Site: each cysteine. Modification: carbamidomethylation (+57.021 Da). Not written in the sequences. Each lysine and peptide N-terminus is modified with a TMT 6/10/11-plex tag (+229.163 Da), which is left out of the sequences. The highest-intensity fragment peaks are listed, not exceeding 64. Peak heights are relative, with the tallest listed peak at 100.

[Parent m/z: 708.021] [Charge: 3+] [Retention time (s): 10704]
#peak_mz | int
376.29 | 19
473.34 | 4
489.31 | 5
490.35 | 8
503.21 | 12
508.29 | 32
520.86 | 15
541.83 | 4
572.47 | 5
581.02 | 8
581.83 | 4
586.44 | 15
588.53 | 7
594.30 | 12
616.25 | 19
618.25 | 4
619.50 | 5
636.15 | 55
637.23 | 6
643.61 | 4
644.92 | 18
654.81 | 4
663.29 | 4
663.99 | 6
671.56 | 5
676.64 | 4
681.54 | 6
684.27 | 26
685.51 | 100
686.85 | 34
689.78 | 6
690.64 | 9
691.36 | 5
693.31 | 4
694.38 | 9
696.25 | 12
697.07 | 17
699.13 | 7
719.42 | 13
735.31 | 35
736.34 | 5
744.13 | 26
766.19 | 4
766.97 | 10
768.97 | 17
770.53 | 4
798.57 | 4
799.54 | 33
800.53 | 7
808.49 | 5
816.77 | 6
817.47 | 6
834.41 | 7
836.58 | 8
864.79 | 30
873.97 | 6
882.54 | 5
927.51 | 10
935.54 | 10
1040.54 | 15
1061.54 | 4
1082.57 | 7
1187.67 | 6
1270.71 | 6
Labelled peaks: y4 (508.29), y6 (735.31), y7 (834.41), y8 (935.54), y9 (1082.57), y9++ (541.83), b6 (927.51), b7 (1040.54), b7++ (520.86), b8 (1187.67), b8++ (594.30), b9++ (644.92), b11++ (744.13), y5-H2O (618.25), y7-NH3 (817.47), y12-H2O++ (697.07), b9-H2O (1270.71), b10-H2O++ (685.51), b9-H2O++ or y5 (636.15), b4-H2O or b10++ (694.38), y6 M+1 (736.34)
Call: FGYDTNLFTVVQGEM(ox)R
Posterior probability: 90%
Formula: C92[13C]4H145N22[15N]O29S; Bonds covered: 7 of 15; Residues whose order the peaks leave open: F1-N6, G13-R16

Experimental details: Organism: Homo sapiens. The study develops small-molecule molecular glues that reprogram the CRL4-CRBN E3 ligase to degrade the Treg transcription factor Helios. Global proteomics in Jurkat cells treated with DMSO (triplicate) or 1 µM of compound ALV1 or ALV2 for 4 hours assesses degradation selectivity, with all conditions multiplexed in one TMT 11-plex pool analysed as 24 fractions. Recorded for this sample: run type: fraction series; strain: Jurkat; material: cells; health: T-cell acute lymphoblastic leukemia cell line; time: 4 hours; tmt channels: vehicle (DMSO) x3, ALV1 1 µM, ALV2 1 µM; fraction: 23. Digestion protease: trypsin. Instrument = Orbitrap Fusion Lumos; fragmentation = CID. Fragment tolerance: 0.5 m/z.